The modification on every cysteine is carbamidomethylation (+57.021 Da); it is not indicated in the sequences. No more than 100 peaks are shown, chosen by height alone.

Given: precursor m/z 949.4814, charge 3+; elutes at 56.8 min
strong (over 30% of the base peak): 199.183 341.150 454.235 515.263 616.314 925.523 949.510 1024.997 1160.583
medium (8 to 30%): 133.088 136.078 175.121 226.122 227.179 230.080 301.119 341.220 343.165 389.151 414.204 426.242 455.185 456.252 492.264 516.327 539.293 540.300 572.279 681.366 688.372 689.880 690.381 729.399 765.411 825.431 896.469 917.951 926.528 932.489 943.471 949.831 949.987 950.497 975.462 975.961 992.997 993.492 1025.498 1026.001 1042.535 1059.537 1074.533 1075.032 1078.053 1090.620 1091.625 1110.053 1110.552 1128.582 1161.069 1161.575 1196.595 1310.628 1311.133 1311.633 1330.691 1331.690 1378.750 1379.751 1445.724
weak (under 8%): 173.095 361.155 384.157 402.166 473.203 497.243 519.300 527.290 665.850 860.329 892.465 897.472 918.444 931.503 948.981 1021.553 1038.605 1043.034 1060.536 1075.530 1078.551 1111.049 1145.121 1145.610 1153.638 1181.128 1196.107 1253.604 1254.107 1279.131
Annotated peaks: 175.12 (y1 +R), 688.37 (y6), 825.43 (y7 +H), 896.47 (y8 +A), 1059.54 (y9 +Y), 1160.58 (y10 +T), 1330.69 (y12 +GL), 665.85 (y12++), 1445.72 (y13 +D), 917.95 (y16++ +EM(+15.99)L), 975.46 (y17++ +D), 1025.00 (y18++ +V), 1074.53 (y19++ +V), 1110.05 (y20++ +A), 1253.60 (y23++ +DAT), 1310.63 (y24++ +N), 227.18 (b2 +II), 341.22 (b3 +N), 456.25 (b4 +D), 527.29 (b5 +A), 572.28 (y10-NH3++), 993.00 (y18-CH4SO++), 1042.54 (y19-CH4SO++), 1078.05 (y20-CH4SO++), 681.37 (b7-H2O), 199.18 (a2), 943.47 (p-H2O+++), 173.10 (internal AT), 230.08 (internal ND), 301.12 (internal NDA), 343.17 (internal IND), 402.17 (internal NDAT), 414.20 (internal INDA), 136.08 (immonium Y), 897.47 (y8 M+1), 918.44 (y16++ M+1), 975.96 (y17++ M+1), 993.49 (y18-CH4SO++ M+1), 1025.50 (y18++ M+1), 1026.00 (y18++ M+2), 1043.03 (y19-CH4SO++ M+1), 1060.54 (y9 M+1), 1075.03 (y19++ M+1), 1075.53 (y19++ M+2), 1078.55 (y20-CH4SO++ M+1), 1110.55 (y20++ M+1), 1111.05 (y20++ M+2), 1254.11 (y23++ M+1), 1311.13 (y24++ M+1), 1311.63 (y24++ M+2), 1331.69 (y12 M+1)
Proposed peptide: IINDATAVVDEM(+15.99)LDGLTYAHGDLVER - firm, 99%
Modifications: oxidation on M12; Elemental formula: C122H196N32O44S; Theoretical neutral mass: 2845.3804 Da; Precursor error: +14.7 ppm; Matched intensity: 49%; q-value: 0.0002; Source protein: DhaKLM operon coactivator DhaQ (CKN69_02455, A0A4R9CMS6); Protein positions: 4-29; Protein's organism: Carnobacterium divergens; Measured neutral mass: 2845.422 Da; Order not shown by the fragments: E11-L13, G15-L16, G21-E25

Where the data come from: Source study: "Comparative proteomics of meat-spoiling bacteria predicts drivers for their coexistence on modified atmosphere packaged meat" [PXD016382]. Sample conditions: material: bacterial cells; medium: meat simulation medium; time: exponential growth phase. Proteolysis was carried out with trypsin. Spectra were acquired by HCD fragmentation; the instrument was Q Exactive HF-X.